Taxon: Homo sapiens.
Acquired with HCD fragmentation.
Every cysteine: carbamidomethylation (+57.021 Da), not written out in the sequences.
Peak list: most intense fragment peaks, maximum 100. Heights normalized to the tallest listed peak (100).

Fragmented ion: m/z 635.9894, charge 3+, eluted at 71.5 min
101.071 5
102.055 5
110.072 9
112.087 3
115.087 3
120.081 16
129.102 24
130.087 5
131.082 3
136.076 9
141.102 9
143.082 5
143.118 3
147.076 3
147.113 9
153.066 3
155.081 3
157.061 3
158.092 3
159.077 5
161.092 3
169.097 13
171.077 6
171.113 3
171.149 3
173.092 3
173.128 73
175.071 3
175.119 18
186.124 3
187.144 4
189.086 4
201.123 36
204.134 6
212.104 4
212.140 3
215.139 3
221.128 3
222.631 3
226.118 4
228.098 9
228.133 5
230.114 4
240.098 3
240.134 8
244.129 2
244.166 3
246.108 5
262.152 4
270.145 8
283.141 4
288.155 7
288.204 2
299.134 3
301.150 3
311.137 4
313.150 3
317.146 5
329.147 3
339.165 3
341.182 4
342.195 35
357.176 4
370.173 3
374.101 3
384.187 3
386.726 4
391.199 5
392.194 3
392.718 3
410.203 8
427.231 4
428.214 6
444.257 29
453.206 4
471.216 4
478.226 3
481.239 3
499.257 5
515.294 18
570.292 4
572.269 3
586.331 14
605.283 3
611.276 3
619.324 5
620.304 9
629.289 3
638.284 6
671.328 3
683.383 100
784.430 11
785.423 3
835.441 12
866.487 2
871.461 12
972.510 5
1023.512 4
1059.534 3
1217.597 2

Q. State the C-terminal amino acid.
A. Arginine, i.e. R.

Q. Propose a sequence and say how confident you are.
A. SLSSAAATGTSTSTPAAPTAR
Match confidence: 99%
Other contenders: -

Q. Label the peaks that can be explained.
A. 175.119 y1; 444.257 y4; 222.631 y4^2; 515.294 y5; 586.331 y6; 683.383 y7; 342.195 y7^2; 784.430 y8; 392.718 y8^2; 871.461 y9; 972.510 y10; 1059.534 y11; 201.123 b2; 288.155 b3; 158.092 y1-17; 427.231 y4-17; 270.145 b3-18; 357.176 b4-18; 428.214 b5-18; 570.292 b7-18; 173.128 a2; 115.087 internal-AA-28; 131.082 internal-SA-28; 141.102 internal-PA-28; 143.082 internal-AA; 147.076 internal-SS-28; 155.081 internal-AT-18; 157.061 internal-SS-18; 159.077 internal-SA; 161.092 internal-TS-28; 169.097 internal-PA; 171.077 internal-TS-18; 173.092 internal-AT; 175.071 internal-SS; 189.086 internal-TS; 212.104 internal-SAA-18; 226.118 internal-AAT-18; 228.098 internal-SSA-18; 230.114 internal-SAA; 240.134 internal-PAA; 244.129 internal-AAT; 246.108 internal-SSA; 301.150 internal-SAAA; 317.146 internal-SSAA; 341.182 internal-TPAA; 112.087 imm(R-17)

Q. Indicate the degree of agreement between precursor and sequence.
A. Calculation gives m/z 635.9886, hence an error of +1.3 ppm.